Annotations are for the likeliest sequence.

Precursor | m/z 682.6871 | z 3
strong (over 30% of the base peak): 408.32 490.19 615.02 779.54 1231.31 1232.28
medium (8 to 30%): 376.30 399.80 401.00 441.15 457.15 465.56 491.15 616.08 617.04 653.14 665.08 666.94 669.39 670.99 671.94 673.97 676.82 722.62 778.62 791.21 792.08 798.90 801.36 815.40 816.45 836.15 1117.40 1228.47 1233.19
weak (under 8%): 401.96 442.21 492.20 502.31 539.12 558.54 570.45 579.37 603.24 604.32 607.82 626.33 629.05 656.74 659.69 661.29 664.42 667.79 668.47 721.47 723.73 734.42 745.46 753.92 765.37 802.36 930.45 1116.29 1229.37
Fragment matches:
* 376.30 = y1
* 603.24 = y3
* 815.40 = y5
* 408.32 = y5^2+
* 930.45 = y6
* 465.56 = y6^2+
* 791.21 = b5
* 502.31 = b7^2+
* 1116.29 = b8
* 1231.31 = b9
* 665.08 = b10^2+
* 722.62 = b11^2+
* 836.15 = b13^2+
* 490.19 = y2 or b2
* 778.62 = y12^2+ or b12^2+
* 676.82 = precursor-H2O^3+
* 792.08 = b5 13C
* 816.45 = y5 13C
Top hit: [TMT6plex]-LM[Oxidation]GDEPDLDPDINK[TMT6plex]
Posterior probability: 99%
PTMs: a TMT 6/10/11-plex tag on the N-terminus, oxidation on M2 and a TMT 6/10/11-plex tag on K14
Explained intensity: 42%
Observed mass: 2045.039 Da
Residues whose order the peaks leave open: L1-E5, P6-D7, I12-N13

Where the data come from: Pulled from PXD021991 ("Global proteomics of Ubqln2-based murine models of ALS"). Species listed for the study: Homo sapiens and Mus musculus. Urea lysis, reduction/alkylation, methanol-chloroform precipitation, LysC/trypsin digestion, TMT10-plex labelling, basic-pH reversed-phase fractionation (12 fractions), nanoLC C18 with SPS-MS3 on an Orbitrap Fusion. Recorded for this sample: material: hippocampus; tmt channels: Ubqln2 knockout and wild type littermates mixed; method: TMT10-plex SPS-MS3, Orbitrap Fusion; fraction: 9. Cleavage enzyme: trypsin. Fragmentation by CID. Low-resolution MS/MS; allow 0.5 m/z on fragment masses.